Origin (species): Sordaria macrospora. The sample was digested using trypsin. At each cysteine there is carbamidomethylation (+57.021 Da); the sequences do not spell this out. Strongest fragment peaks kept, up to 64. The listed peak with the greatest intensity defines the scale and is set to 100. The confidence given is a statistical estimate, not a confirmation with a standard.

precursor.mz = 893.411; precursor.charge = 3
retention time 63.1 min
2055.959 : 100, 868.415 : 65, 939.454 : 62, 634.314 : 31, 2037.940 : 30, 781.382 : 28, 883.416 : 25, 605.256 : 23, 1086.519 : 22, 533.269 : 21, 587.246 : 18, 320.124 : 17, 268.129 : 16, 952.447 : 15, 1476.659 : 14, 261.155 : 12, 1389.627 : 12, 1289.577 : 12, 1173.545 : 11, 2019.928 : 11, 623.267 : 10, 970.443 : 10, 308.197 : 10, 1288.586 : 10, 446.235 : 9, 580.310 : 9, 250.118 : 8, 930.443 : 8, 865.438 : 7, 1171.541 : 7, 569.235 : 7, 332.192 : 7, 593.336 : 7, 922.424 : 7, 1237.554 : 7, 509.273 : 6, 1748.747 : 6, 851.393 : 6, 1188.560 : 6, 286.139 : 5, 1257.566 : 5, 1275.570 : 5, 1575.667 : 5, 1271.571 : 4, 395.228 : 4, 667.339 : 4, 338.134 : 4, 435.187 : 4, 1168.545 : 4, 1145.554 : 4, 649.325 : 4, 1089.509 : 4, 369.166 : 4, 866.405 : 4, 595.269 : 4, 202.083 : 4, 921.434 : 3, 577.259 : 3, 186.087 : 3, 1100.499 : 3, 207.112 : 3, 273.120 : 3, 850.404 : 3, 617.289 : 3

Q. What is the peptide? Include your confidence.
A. SSYPSTPPISNASTDSFASFTSNANK - very strong

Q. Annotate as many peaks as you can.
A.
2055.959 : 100 y20, 868.415 : 65 y8, 939.454 : 62 y9, 634.314 : 31 y6, 2037.940 : 30 y20-H2O, 781.382 : 28 y7, 883.416 : 25 ?, 605.256 : 23 b6-H2O, 1086.519 : 22 y10, 533.269 : 21 y5, 587.246 : 18 ?, 320.124 : 17 b3-H2O, 268.129 : 16 internal PST-H2O, 952.447 : 15 ?, 1476.659 : 14 y14, 261.155 : 12 y2, 1389.627 : 12 y13, 1289.577 : 12 ?, 1173.545 : 11 y11, 2019.928 : 11 ?, 623.267 : 10 b6, 970.443 : 10 ?, 308.197 : 10 internal PPI, 1288.586 : 10 y12, 446.235 : 9 y4, 580.310 : 9 internal PPISNA, 250.118 : 8 ?, 930.443 : 8 ?, 865.438 : 7 ?, 1171.541 : 7 ?, 569.235 : 7 ?, 332.192 : 7 y3, 593.336 : 7 ?, 922.424 : 7 y9-NH3, 1237.554 : 7 ?, 509.273 : 6 internal PPISN, 1748.747 : 6 ?, 851.393 : 6 y8-NH3, 1188.560 : 6 ?, 286.139 : 5 internal PST, 1257.566 : 5 ?, 1275.570 : 5 ?, 1575.667 : 5 b16-NH3, 1271.571 : 4 ?, 395.228 : 4 internal PPIS, 667.339 : 4 ?, 338.134 : 4 b3, 435.187 : 4 b4, 1168.545 : 4 ?, 1145.554 : 4 ?, 649.325 : 4 ?, 1089.509 : 4 ?, 369.166 : 4 ?, 866.405 : 4 ?, 595.269 : 4 a6, 202.083 : 4 internal SN, 921.434 : 3 y9-H2O, 577.259 : 3 ?, 186.087 : 3 internal NA, 1100.499 : 3 ?, 207.112 : 3 ?, 273.120 : 3 internal SNA, 850.404 : 3 y8-H2O, 617.289 : 3 y6-NH3

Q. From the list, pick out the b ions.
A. b3, b4 and b6.